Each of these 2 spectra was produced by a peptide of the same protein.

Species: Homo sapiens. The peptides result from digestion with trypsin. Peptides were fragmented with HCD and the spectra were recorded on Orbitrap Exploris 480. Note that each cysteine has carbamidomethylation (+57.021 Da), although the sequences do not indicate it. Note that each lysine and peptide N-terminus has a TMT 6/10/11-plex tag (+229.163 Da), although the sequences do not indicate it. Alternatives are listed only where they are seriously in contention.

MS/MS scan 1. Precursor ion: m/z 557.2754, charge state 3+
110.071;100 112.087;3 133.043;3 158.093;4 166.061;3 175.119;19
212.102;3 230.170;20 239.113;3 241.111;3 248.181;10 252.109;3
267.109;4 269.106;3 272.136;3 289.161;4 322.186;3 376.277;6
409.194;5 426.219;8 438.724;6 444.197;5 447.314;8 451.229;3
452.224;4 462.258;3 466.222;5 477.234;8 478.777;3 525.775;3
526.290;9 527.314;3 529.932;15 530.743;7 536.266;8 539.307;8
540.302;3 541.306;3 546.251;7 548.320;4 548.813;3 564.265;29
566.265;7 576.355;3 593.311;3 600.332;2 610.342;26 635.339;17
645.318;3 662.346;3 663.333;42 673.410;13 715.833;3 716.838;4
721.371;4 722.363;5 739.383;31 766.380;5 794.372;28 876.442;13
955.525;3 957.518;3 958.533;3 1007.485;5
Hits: {"SCSVMHEALHNR": 0.99}
Fragment assignments: 110.071 immonium H, 112.087 immonium R-NH3, 133.043 immonium C(cam), 158.093 y1-NH3, 175.119 y1, 230.170 tag ion, 239.113 HE-CO internal, 241.111 MH-CO internal, 252.109 HN internal, 267.109 HE internal, 269.106 MH internal, 272.136 y2-NH3, 289.161 y2, 322.186 ALH internal, 409.194 y3-NH3, 426.219 y3, 438.724 y7++, 451.229 HEAL internal, 466.222 b6++, 477.234 b2, 530.743 b7++, 536.266 a3, 539.307 y4, 546.251 b3-H2O, 564.265 b3, 566.265 b8++, 593.311 y5-NH3, 610.342 y5, 635.339 a4, 645.318 b4-H2O, 663.333 b4, 721.371 y6-H2O, 722.363 y6-NH3, 739.383 y6, 766.380 a5, 794.372 b5, 876.442 y7, 1007.485 y8

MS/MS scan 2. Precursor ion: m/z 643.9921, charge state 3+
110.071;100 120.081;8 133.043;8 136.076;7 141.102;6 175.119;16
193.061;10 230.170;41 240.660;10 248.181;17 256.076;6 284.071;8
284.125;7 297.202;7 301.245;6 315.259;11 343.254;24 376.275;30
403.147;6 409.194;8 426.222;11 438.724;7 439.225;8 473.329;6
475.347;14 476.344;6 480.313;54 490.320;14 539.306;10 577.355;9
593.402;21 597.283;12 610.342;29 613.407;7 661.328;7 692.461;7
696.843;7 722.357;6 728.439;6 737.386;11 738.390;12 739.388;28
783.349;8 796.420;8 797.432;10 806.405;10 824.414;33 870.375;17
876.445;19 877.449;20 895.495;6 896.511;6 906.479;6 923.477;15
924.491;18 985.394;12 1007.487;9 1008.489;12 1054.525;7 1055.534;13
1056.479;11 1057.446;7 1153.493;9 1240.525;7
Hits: {"IFSCSVMHEALHNR": 0.99}
Fragment assignments: 110.071 immonium H, 120.081 immonium F, 133.043 immonium C(cam), 175.119 y1, 230.170 tag ion, 315.259 a1, 343.254 b1, 409.194 y3-NH3, 426.222 y3, 438.724 y7++, 490.320 b2, 539.306 y4, 577.355 b3, 610.342 y5, 722.357 y6-NH3, 737.386 b4, 739.388 y6, 796.420 a5, 806.405 b5-H2O, 824.414 b5, 876.445 y7, 877.449 y7 13C, 895.495 a6, 923.477 b6, 1007.487 y8, 1054.525 b7

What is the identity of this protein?
Immunoglobulin heavy constant gamma 3 (IGHG3, P01860).

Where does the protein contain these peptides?
IFSCSVMHEALHNR (352-365), SCSVMHEALHNR (354-365).

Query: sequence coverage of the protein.
In residues: 14 of 446, or 3%.